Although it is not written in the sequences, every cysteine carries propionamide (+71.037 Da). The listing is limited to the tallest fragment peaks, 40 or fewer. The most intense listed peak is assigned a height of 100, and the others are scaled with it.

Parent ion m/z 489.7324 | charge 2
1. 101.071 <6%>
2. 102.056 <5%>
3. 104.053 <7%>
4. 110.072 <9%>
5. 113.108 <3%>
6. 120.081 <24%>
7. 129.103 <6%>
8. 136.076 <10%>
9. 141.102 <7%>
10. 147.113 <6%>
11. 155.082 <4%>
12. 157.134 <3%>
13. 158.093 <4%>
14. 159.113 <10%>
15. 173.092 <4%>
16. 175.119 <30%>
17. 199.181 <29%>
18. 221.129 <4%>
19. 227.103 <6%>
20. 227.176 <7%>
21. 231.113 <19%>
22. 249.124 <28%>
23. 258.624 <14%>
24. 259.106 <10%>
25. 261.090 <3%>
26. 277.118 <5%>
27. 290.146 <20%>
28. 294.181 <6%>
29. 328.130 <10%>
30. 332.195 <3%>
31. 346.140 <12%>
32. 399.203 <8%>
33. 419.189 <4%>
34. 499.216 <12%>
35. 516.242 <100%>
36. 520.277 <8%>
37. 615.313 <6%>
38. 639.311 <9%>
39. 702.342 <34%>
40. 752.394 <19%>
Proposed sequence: EFSVPEDR (confident, 99%)
Modified residues: none | Formula: C42H63N11O16 | Error: +4.9 ppm | Intensity explained: 61% | Bond coverage: 6 of 7 | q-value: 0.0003
Interpreted peaks:
| m/z | ion |
|---|---|
| 102.056 | a1 |
| 120.081 | Imm-F |
| 158.093 | y1-NH3 |
| 175.119 | y1 |
| 227.103 | internal PE |
| 249.124 | a2 |
| 258.624 | y4(2+) |
| 259.106 | b2-H2O |
| 277.118 | b2 |
| 290.146 | y2 |
| 346.140 | b3-H2O |
| 419.189 | y3 |
| 499.216 | y4-NH3 |
| 516.242 | y4 |
| 615.313 | y5 |
| 702.342 | y6 |

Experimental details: Digestion: trypsin. The measurements were made on Q Exactive.